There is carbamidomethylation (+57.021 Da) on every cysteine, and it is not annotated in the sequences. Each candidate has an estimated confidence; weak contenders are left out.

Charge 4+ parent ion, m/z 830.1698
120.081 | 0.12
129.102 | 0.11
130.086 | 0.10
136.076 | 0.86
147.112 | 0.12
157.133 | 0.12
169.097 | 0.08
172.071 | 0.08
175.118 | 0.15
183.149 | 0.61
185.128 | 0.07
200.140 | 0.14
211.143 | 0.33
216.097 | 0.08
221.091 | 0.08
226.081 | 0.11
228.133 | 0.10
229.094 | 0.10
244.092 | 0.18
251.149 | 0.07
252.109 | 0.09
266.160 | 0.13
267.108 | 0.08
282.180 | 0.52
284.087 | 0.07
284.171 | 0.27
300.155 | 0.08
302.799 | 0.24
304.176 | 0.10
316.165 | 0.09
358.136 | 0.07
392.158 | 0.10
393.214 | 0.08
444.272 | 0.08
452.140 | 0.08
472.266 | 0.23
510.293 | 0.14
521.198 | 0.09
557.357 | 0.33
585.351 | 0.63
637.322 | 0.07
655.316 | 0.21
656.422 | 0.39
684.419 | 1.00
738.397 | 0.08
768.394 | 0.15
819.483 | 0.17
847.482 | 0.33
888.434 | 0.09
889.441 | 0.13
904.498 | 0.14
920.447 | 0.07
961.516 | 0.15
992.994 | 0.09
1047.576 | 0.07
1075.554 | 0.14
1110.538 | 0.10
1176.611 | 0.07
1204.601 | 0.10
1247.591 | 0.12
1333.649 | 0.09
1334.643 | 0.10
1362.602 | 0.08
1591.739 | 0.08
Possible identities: {"RFPAIVYGGNEEPIAIDLDHNEVINQEHK": "99%"}
Theoretical neutral mass: 3316.6477 Da
Error: +0.7 ppm
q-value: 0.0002
Source protein: Large ribosomal subunit protein bL25 (rplY, B4ET93)
Species: Proteus mirabilis
Precursor neutral mass: 3316.650 Da
Specificity: one end was not made by the enzyme
Peak annotations:
  120.081 immonium F
  129.102 y1-H2O
  130.086 y1-NH3
  136.076 immonium Y
  147.112 y1
  157.133 int AI-CO
  169.097 int PA
  172.071 int GN
  183.149 int PI-CO
  185.128 int AI
  200.140 int IN-CO
  211.143 int PI
  216.097 int NE-CO
  221.091 int YG
  226.081 int NE-H2O
  228.133 int IN
  229.094 int GGN
  244.092 int NE
  252.109 int HN
  266.160 y2-H2O
  267.108 int EH
  282.180 int PAI
  284.171 y2
  300.155 int AID
  304.176 b2
  316.165 int FPA
  358.136 int GGNE
  392.158 int YGGN
  444.272 a4
  472.266 b4
  510.293 int PIAID
  557.357 a5
  585.351 b5
  655.316 y5
  656.422 a6
  684.419 b6
  768.394 y6
  819.483 a7
  847.482 b7
  904.498 b8
  961.516 b9
  992.994 y17²⁺
  1047.576 a10
  1075.554 b10
  1110.538 y9
  1176.611 a11
  1204.601 b11
  1247.591 y10
  1333.649 b12
  1334.643 b12+i

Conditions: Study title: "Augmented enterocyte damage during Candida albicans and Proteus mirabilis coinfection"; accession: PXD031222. Organisms in this study: Candida albicans and Proteus mirabilis HI4320. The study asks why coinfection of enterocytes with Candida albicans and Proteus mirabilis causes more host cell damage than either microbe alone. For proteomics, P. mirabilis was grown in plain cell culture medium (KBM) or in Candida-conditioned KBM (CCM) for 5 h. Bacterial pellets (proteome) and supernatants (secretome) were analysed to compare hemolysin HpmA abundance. Conditions of this sample: strain: HI4320; medium: KBM cell culture medium; treatment: none (unconditioned medium); time: 5 h. The enzyme used for digestion was trypsin. Spectra from Q Exactive HF.